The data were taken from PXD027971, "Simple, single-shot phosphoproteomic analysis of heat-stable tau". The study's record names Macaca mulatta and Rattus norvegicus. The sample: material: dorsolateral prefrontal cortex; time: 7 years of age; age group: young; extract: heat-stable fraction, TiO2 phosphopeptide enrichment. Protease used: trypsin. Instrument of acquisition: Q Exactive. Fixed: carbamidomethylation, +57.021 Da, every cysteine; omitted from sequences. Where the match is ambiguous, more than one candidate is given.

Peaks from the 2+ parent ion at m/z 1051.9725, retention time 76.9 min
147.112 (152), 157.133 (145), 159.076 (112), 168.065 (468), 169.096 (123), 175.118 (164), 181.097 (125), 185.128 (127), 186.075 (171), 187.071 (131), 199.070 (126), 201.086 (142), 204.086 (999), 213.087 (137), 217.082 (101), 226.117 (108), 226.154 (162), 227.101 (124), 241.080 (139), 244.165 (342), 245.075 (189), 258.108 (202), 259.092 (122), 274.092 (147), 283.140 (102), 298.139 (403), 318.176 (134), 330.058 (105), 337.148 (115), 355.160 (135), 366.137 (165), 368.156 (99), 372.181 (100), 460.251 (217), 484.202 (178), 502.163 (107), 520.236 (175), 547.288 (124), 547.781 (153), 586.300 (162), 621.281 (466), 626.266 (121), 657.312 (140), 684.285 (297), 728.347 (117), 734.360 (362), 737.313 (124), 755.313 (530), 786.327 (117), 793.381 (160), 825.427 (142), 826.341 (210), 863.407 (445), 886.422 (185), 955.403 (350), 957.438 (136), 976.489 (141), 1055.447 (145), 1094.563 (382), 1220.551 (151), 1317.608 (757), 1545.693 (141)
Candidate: AIEDEGGNPDEIEITSDGNK - near certain
PTMs: none | Molecular formula: C85H135N23O39 | Monoisotopic mass: 2101.9288 Da | Share of listed intensity explained: 26%
Interpreted peaks: y12 1317.608; y6 621.281; y8 863.407; y7 734.360; y5 520.236; y1 147.112; y11 1220.551; a2 157.133; y9 976.489; y15 1545.693; y3 318.176; b2 185.128; b8 786.327